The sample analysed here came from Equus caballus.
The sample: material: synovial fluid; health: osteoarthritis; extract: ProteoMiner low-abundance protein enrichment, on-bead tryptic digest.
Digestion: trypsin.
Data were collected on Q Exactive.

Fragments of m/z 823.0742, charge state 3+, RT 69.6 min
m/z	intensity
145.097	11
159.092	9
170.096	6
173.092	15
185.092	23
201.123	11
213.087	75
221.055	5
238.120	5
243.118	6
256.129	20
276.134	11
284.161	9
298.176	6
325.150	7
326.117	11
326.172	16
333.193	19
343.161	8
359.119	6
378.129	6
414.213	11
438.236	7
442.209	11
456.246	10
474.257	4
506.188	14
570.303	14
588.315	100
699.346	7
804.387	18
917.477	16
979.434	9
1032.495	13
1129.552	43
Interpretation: TATSIFQDDFVIPDISEPGTWK [good]
Modified residues: none
Molecular formula: C113H167N25O37
Calculated monoisotopic mass: 2466.1955 Da
Mass error: +2.1 ppm
Matched intensity: 87%
Species: Equus caballus
Measured neutral mass: 2466.201 Da
Specificity: one end was not made by the enzyme
Ions assigned: 145.097 = a2 | 159.092 = imm(W) | 173.092 = b2 | 185.092 = int. PD-28 | 201.123 = int. SI | 213.087 = int. PD | 256.129 = b3-18 | 276.134 = int. FQ | 326.172 = int. IPD | 333.193 = y2 | 343.161 = b4-18 | 359.119 = int. QDD | 378.129 = int. DDF | 442.209 = int. PGTW | 456.246 = b5-18 | 474.257 = b5 | 506.188 = int. FQDD | 570.303 = y5-18 | 588.315 = y5 | 699.346 = y6-18 | 804.387 = y7 | 917.477 = y8 | 979.434 = b9 | 1032.495 = y9 | 1129.552 = y10